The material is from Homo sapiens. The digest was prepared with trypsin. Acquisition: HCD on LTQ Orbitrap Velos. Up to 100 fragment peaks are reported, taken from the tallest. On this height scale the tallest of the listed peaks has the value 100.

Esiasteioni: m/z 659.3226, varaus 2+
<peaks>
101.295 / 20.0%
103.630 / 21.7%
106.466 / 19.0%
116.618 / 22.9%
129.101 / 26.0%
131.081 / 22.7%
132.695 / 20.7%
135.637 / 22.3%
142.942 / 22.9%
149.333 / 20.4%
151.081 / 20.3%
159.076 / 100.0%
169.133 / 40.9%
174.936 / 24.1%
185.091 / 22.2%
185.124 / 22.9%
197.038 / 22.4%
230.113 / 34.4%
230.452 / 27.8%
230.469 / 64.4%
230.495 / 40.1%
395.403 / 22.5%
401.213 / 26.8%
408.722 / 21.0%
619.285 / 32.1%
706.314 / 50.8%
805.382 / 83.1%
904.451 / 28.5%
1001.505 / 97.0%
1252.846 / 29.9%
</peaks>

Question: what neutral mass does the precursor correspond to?
With 1.00728 as the proton mass, (m/z − 1.00728) × 2 = 1316.631 Da.

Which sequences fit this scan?
SAASPVVSSMPER (prob. 99%)

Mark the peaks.
y(3) 401.213
y(5) 619.285
y(6) 706.314
y(7) 805.382
y(8) 904.451
y(9) 1001.505
b(2) 159.076
b(3) 230.113
a(2) 131.081
internal SP 185.091

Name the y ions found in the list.
y3, y5, y6, y7, y8 and y9.